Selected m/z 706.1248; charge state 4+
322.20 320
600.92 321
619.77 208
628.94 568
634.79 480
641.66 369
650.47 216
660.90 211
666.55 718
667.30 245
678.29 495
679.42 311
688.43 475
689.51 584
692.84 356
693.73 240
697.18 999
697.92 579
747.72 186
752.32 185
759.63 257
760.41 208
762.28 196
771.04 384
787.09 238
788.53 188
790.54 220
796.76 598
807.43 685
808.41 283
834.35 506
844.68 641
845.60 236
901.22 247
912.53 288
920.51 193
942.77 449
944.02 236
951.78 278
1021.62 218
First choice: EKDALEGEKNIAIEFLTLENEIFR
Confidence in the match: fairly confident
Matched intensity: 36% | Bond coverage: 8 of 23 | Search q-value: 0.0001 | Protein's organism: Homo sapiens | Precursor neutral mass: 2820.470 Da
Peaks accounted for: 322.20 is y2+; 634.79 is b17+++; 678.29 is y5+; 771.04 is b14++; 796.76 is b21+++; 807.43 is y6+; 808.41 is y6+ 13C; 834.35 is b22+++; 844.68 is b15++; 901.22 is b16++; 920.51 is y7+; 951.78 is b17++; 1021.62 is y8+

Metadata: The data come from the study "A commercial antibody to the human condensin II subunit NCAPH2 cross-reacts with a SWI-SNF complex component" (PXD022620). The sample is from Homo sapiens. Recorded for this sample: extract: on-bead tryptic digest of immunoprecipitate; method: Orbitrap Fusion Lumos, 50 cm C18 column. The sample was digested using trypsin. Spectra were acquired by CID fragmentation. Fragments were measured at unit resolution, so match them within 0.5 m/z.